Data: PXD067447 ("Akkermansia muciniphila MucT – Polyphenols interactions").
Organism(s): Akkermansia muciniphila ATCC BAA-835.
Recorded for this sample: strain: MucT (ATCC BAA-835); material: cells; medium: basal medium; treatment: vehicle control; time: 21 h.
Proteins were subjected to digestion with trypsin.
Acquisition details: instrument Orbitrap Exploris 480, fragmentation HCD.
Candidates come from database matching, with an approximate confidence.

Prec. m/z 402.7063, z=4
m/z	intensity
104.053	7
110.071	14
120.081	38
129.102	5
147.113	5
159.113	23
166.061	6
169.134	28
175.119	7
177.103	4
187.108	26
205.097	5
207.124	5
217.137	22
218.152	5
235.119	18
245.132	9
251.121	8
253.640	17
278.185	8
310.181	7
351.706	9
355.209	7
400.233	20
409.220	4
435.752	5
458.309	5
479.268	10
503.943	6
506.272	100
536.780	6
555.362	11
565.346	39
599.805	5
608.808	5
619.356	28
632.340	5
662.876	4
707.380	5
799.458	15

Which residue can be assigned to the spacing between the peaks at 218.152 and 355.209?
Gap: 137.057 | Match: histidine (H) | Residue mass: 137.059

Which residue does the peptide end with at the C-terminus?
K, that is, lysine.

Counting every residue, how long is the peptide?
15 amino acid residues.

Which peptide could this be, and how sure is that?
LMFGSDSAPHPIHAK, 99%

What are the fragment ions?
147.11 -> y_1, 218.15 -> y_2, 355.21 -> y_3, 565.35 -> y_5, 351.71 -> y_6 2+, 799.46 -> y_7, 400.23 -> y_7 2+, 435.75 -> y_8 2+, 479.27 -> y_9 2+, 536.78 -> y_10 2+, 608.81 -> y_12 2+, 245.13 -> b_2, 129.10 -> y_1-H2O, 599.81 -> y_12-H2O 2+, 217.14 -> a_2, 104.05 -> imm. M, 110.07 -> imm. H, 120.08 -> imm. F

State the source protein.
Dihydroorotase (pyrC, B2UP66), residues 232 to 246.